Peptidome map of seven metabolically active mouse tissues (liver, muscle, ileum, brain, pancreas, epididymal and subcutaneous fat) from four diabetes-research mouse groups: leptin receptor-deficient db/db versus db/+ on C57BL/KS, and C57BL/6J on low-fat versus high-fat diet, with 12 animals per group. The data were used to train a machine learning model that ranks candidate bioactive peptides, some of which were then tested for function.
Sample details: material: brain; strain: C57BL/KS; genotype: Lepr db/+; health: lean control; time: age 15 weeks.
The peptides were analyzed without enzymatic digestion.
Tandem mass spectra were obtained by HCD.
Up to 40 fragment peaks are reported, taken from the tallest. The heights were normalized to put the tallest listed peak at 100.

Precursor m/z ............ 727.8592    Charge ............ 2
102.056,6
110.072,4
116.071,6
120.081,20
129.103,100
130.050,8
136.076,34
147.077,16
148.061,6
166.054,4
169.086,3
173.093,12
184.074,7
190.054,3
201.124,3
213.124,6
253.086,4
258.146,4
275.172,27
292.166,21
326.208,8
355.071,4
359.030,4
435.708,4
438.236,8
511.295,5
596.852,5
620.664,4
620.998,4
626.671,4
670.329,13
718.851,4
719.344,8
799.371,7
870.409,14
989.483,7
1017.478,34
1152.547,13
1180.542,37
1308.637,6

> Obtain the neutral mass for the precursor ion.
Subtract 1.00728 from the m/z and multiply the result by 2: 1453.704 Da.

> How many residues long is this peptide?
Residues: 12.

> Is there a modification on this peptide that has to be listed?
No, none.

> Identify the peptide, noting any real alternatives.
NNRVADEAFYKQ - confident

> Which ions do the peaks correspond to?
immonium E at 102.06, immonium F at 120.08, y_1-NH3 at 130.05, immonium Y at 136.08, y_1 at 147.08, y_2-NH3 at 258.15, y_2 at 275.17, YK internal at 292.17, b_8^2 at 435.71, y_3 at 438.24, b_6 at 670.33, parent-H2O^2 at 718.85, parent-NH3^2 at 719.34, b_7 at 799.37, b_8 at 870.41, a_9 at 989.48, b_9 at 1017.48, a_10 at 1152.55, b_10 at 1180.54, b_11 at 1308.64

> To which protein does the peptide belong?
Clathrin light chain A (Clta, O08585), residues 159 to 170.

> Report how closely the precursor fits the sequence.
Expected m/z 727.8548; deviation +6.1 ppm.